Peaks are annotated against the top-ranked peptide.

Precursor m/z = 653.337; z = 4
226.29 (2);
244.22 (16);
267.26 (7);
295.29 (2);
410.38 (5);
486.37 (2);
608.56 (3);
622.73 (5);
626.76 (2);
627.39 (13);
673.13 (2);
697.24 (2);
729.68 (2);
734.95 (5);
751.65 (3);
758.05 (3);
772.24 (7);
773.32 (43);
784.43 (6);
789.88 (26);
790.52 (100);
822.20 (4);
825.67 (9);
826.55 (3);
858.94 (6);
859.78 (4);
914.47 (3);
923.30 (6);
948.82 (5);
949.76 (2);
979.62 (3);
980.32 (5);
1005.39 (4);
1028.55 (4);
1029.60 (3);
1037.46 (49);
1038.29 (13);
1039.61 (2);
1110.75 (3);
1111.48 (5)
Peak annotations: 244.22 = y2+ +PK, 486.37 = y9++, 608.56 = y11++ +FP, 295.29 = b2+ +FF, 1039.61 = b8+, 789.88 = b20+++, 267.26 = a2+
Likeliest peptide: FFDLQM(ox)QLLDKFPIEGGQKDPK
Match probability: 0.99
Not ruled out: n/a
Modifications: oxidation on M6 | Monoisotopic mass: 2609.3200 Da | Explained intensity: 15% | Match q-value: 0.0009 | From protein: SH3 and PX domain-containing protein 2A (SH3PXD2A, Q5TCZ1) | Protein positions: 47-68 | Neutral mass: 2609.319 Da | Order taken from the database: D3-L8, L9-K11, F12-P13, I14-D20, P21-K22

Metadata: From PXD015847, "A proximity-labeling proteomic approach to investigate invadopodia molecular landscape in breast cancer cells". The specimen is from Homo sapiens. Conditions of this sample: strain: MDA-MB-231; material: cells; extract: avidin pulldown of biotinylated proteins. The peptides result from digestion with trypsin. MS/MS acquired on LTQ Orbitrap Velos. Fragments were measured at unit resolution, so match them within 0.5 m/z.